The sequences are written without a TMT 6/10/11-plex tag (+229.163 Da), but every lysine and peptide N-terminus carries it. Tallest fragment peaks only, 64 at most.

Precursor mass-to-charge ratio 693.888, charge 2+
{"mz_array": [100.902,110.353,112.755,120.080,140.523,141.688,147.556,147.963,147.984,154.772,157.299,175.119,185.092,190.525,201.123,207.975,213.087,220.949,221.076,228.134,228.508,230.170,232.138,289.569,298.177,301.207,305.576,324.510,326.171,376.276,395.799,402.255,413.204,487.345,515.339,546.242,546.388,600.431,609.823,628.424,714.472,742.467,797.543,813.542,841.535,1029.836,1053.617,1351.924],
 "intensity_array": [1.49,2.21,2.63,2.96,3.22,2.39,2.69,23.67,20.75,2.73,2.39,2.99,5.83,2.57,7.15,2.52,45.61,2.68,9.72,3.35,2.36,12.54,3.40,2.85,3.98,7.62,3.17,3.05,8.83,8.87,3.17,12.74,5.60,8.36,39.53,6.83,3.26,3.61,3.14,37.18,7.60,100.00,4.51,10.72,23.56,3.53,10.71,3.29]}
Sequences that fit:
  ATLLNVPDLSD (near certain, 99%)
Modified residues: only the fixed ones
Molecular formula: C58[13C]4H104N13[15N]O21
Monoisotopic mass: 1385.7605 Da
Explained intensity: 74%
Bonds covered: 8 of 10
From protein: Tight junction protein 1 (TJP1, O97758)
Protein's organism: Canis lupus
Precursor neutral mass: 1385.761 Da
Peptide ends: one end was not made by the enzyme
Order not fixed by the main ion series: P7-D8, S10-D11
Matched peaks:
742.467: b5
213.087: PD internal
515.339: b3
628.424: b4
841.535: b6
402.255: b2
230.170: intact tag
813.542: a6
1053.617: b8
221.076: y2
326.171: PDL internal
487.345: a3
301.207: b1
714.472: a5
201.123: LS internal
546.242: y5
185.092: PD-CO internal
413.204: PDLS internal
600.431: a4
228.134: LN internal

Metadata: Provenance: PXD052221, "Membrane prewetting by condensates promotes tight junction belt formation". The analysed material came from Canis lupus familiaris. The protease used was trypsin. Source instrument: Orbitrap Fusion Lumos.